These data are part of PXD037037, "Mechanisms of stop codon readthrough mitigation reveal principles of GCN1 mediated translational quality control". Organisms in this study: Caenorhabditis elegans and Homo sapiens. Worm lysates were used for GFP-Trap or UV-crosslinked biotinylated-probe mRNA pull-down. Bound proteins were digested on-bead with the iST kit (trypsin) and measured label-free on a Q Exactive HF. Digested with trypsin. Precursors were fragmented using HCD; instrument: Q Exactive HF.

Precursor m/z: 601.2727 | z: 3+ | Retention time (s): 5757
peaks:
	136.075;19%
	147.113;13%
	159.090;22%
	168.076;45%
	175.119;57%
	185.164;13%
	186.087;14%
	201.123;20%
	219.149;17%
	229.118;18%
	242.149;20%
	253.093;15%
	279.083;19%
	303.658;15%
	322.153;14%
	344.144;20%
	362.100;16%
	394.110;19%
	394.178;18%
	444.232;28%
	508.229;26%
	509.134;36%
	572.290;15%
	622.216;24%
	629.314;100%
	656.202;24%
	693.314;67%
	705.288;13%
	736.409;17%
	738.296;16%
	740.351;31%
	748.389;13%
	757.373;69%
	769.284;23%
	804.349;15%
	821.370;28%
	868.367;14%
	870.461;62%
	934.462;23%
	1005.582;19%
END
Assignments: [(159.09, "imm(W)"), (175.12, "y1+"), (201.12, "a2+"), (229.12, "b2+"), (322.15, "y2+"), (344.14, "b3+"), (362.10, "int(DDM)"), (394.11, "int(DMM[Oxidation])"), (394.18, "int(M[Oxidation]FV)"), (444.23, "y3-CH4SO+"), (508.23, "y3+"), (509.13, "int(DDMM[Oxidation])"), (572.29, "y4-CH4SO+"), (622.22, "b5+"), (629.31, "y5-CH4SO+"), (693.31, "y5+"), (705.29, "b6-CH4SO+"), (757.37, "y6-CH4SO+"), (769.28, "b6+"), (804.35, "y6-NH3+"), (821.37, "y6+"), (868.37, "b7+"), (870.46, "y7-CH4SO+"), (934.46, "y7+")]
Interpretation: IDDMM[Oxidation]FVLQGQWM[Oxidation]R, weak, 60% / IDDM[Oxidation]MFVLQGQWM[Oxidation]R, very weak, 35%
Source protein: Cytochrome b-c1 complex subunit 1, mitochondrial (UQCRC1, P31930)
Protein positions: 365-378
Precursor neutral mass: 1800.796 Da